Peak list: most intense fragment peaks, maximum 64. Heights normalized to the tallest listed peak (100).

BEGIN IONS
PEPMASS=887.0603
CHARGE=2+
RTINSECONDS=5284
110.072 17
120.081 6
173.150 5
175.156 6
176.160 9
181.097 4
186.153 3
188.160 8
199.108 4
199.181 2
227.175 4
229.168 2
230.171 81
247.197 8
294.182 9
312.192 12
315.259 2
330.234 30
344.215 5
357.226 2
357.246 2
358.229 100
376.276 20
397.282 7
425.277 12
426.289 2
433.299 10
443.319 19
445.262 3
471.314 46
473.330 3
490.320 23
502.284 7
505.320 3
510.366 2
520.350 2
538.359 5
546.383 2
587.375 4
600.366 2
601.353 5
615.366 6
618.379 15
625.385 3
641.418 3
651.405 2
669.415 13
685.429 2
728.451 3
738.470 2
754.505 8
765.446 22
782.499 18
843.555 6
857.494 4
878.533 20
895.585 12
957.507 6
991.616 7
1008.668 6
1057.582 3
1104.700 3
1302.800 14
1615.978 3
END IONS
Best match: [+229.1629]-QLPTLILFQGGK[+229.1629], probability 99%
Modifications: a TMT 6/10/11-plex tag on the N-terminus and a TMT 6/10/11-plex tag on K12 | Molecular formula: C78[13C]8H143N17[15N]2O20 | Theoretical neutral mass: 1772.0966 Da | Explained intensity: 79% | Cleavages seen: 10 of 11 | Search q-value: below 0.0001 | Order not shown by the fragments: P3-T4
Fragment matches:
* 120.081 = imm(F)
* 181.097 = int PT-H2O
* 199.108 = int PT
* 199.181 = int LI-CO
* 227.175 = int LI
* 230.171 = whole tag
* 294.182 = int LPT-H2O
* 312.192 = int LPT
* 330.234 = a(1)
* 358.229 = b(1)
* 376.276 = y(1)
* 425.277 = int LPTL
* 433.299 = y(2)
* 443.319 = a(2)
* 471.314 = b(2)
* 490.320 = y(3)
* 538.359 = int PTLIL
* 600.366 = y(4)-H2O
* 601.353 = y(4)-NH3
* 618.379 = y(4)
* 641.418 = a(4)
* 651.405 = b(4)-H2O
* 669.415 = b(4)
* 685.429 = int PTLILF
* 754.505 = a(5)
* 765.446 = y(5)
* 782.499 = b(5)
* 878.533 = y(6)
* 895.585 = b(6)
* 991.616 = y(7)
* 1008.668 = b(7)
* 1104.700 = y(8)
* 1302.800 = y(10)
Probably mixed in: [+229.1629]-NTGIIEMFMEK[+229.1629] (2+), giving b(2) 445.262, b(3) 502.284, y(2) 505.320, b(4) 615.366, b(5) 728.451, b(6) 857.494

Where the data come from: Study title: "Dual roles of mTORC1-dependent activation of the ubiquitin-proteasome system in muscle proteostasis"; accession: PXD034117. The material is from Mus musculus. Experimental condition: material: skeletal muscle. The enzyme used for digestion was trypsin. MS used: Q Exactive HF.